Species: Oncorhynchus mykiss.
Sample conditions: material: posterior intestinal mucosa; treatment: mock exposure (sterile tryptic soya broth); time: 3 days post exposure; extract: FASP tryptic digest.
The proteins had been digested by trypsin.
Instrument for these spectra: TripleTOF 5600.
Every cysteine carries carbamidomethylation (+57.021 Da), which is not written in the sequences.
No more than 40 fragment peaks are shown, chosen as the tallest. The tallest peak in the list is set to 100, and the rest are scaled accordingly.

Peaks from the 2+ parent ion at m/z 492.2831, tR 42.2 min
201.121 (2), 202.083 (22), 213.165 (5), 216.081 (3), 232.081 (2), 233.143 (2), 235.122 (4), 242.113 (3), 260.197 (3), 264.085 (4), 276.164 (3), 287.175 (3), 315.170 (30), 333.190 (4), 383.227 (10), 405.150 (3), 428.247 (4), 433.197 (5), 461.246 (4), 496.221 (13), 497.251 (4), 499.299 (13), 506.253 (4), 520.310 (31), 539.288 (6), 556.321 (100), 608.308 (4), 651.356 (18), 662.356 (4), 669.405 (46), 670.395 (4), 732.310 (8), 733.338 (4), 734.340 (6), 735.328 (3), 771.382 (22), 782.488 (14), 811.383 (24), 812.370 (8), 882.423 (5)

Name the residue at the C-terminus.
R, that is, arginine.

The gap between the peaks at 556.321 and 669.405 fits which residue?
The difference is 113.084, which corresponds to leucine or isoleucine (L/I), residue mass 113.084.

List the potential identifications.
SNLIGPNLR
Assignment confidence: confident, 98%
Runners-up: n/a

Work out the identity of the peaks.
556.321 y5+ | 669.405 y6+ | 315.170 b3+ | 202.083 b2+ | 782.488 y7+ | 499.299 y4+ | 539.288 y5-NH3+ | 428.247 b4+ | 287.175 a3+

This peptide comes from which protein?
Uncharacterized protein (GSONMT00067885001, A0A060W698), residues 20 to 28 (other genes whose proteins hold it: 3).

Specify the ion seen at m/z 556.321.
Identity of m/z 556.321: y5+ - the last 5 residues (GPNLR), charge 1+.

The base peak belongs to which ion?
m/z 556.321 is due to y5+, that is, the last 5 residues (GPNLR), charge 1+.